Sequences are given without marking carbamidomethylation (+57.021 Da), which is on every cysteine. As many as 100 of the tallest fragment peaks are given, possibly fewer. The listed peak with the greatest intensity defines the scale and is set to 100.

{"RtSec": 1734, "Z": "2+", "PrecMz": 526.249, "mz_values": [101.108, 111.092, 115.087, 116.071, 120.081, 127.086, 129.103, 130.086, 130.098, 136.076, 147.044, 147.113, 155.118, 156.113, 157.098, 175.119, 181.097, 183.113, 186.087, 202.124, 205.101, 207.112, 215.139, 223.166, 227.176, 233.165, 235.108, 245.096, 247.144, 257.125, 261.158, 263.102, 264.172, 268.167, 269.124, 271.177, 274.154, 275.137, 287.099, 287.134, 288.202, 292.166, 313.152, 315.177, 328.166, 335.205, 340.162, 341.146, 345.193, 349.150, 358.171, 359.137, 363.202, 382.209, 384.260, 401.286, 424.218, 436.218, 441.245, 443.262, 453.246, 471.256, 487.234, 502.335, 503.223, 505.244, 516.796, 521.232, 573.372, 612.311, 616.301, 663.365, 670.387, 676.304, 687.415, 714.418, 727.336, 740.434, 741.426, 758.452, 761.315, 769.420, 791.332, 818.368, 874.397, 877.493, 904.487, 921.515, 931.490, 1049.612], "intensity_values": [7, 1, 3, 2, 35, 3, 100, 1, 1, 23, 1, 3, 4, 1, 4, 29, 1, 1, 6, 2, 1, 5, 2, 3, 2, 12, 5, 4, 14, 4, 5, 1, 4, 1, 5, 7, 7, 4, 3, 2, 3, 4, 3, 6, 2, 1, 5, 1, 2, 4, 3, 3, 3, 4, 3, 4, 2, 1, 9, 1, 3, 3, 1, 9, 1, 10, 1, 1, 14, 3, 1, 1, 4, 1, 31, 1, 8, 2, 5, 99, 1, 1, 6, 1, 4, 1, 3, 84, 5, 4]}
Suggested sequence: LFDGNPM[Oxidation]NK
Est. probability: 0.90
PTMs: oxidation on M7
Chemical formula: C45H70N12O15S
Theoretical neutral mass: 1050.4804 Da
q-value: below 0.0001
Precursor neutral mass: 1050.483 Da
Annotation: 101.108 = immonium K; 120.081 = immonium F; 129.103 = y1-H2O; 130.086 = y1-NH3; 147.113 = y1; 233.165 = a2; 261.158 = b2; 358.171 = b3-H2O; 441.245 = y4-CH4SO; 487.234 = y4-H2O; 505.244 = y4; 676.304 = y6; 727.336 = y7-CH4SO; 791.332 = b7; 874.397 = y8-CH4SO
Likely also present: KYANATLLR, 2+, precursor 525.31. Ions: 175.119 = y1; 288.202 = y2; 292.166 = b2; 363.202 = b3; 401.286 = y3; 502.335 = y4; 573.372 = y5; 687.415 = y6; 758.452 = y7; 921.515 = y8

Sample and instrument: Experimental condition: material: cell pellet. Protein digestion was performed with trypsin. Measured on Q Exactive.